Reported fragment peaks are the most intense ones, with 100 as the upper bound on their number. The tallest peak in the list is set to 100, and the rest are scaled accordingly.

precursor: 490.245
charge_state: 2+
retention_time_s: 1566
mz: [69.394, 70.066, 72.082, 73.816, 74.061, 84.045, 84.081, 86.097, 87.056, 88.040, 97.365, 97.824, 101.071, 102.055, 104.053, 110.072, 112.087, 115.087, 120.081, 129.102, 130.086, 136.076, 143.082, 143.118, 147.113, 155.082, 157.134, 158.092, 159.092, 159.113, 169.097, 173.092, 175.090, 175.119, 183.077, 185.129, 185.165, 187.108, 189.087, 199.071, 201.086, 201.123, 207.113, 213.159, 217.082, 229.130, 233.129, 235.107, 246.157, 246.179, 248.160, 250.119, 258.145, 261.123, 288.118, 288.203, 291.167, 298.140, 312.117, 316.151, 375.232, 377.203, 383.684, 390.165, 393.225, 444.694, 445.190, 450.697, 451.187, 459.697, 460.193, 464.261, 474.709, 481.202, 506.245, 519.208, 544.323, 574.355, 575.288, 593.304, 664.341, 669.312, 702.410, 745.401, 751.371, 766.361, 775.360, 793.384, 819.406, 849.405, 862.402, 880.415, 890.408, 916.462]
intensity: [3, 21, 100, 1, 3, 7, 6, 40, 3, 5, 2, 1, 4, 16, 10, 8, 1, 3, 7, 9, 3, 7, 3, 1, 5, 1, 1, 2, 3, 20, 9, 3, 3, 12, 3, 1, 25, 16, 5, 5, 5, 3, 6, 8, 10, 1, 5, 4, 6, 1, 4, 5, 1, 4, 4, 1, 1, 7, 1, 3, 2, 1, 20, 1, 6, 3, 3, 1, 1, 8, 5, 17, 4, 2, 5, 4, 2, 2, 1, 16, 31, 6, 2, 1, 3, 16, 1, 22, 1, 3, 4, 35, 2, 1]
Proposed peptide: VSEAEAFAR
Certainty: secure, 99%
Molecular formula: C42H66N12O15
Theoretical neutral mass: 978.4771 Da
Share of listed intensity explained: 54%
Bond coverage: 8 of 8
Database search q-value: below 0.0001
Precursor neutral mass: 978.475 Da
Fragment ions: 175.119 = y1+, 246.157 = y2+, 393.225 = y3+, 464.261 = y4+, 593.304 = y5+, 664.341 = y6+, 793.384 = y7+, 880.415 = y8+, 187.108 = b2+, 316.151 = b3+, 158.092 = y1-NH3+, 229.130 = y2-NH3+, 575.288 = y5-H2O+, 862.402 = y8-H2O+, 169.097 = b2-H2O+, 298.140 = b3-H2O+, 159.113 = a2+, 173.092 = internal EA-CO, 183.077 = internal EA-H2O, 189.087 = internal SE-CO, 199.071 = internal SE-H2O, 201.086 = internal EA, 217.082 = internal SE, 288.118 = internal SEA, 72.082 = imm V, 84.045 = imm E-H2O, 102.055 = imm E, 112.087 = imm R-NH3, 120.081 = imm F
Probably mixed in: VLPYEETK/2 at m/z 489.76, with 147.113 = y1+, 213.159 = b2+, 248.160 = y2+, 377.203 = y3+, 506.245 = y4+, 669.312 = y5+, 766.361 = y6+

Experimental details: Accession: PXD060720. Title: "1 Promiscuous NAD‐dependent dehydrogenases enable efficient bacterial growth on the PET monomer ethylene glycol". The sample was sourced from Paracoccus denitrificans SD1. Recorded for this sample: material: cells. Proteolytic enzyme: trypsin. Recorded with HCD fragmentation (instrument: Orbitrap Exploris 480).